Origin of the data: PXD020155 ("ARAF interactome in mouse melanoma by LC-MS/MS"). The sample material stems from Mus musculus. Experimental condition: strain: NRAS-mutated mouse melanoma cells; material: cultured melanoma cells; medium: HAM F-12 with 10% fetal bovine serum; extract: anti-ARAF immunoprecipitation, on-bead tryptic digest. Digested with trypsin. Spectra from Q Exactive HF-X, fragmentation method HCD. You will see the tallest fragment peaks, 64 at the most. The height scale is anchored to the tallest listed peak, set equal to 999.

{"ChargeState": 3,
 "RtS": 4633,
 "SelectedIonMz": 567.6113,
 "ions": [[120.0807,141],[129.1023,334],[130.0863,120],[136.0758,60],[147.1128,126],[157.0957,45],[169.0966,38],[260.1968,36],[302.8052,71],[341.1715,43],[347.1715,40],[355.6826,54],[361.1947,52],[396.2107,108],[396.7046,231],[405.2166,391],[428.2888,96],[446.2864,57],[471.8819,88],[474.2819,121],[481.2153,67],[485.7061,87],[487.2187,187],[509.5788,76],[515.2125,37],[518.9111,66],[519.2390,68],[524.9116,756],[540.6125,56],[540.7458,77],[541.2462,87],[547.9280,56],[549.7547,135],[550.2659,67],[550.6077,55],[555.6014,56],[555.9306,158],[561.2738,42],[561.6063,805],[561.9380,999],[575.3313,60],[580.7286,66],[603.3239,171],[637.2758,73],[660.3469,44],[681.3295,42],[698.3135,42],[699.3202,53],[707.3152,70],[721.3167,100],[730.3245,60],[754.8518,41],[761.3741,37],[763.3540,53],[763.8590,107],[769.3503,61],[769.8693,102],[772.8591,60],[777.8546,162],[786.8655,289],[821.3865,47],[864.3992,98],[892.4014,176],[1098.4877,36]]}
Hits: unassigned
Neutral mass: 1699.812 Da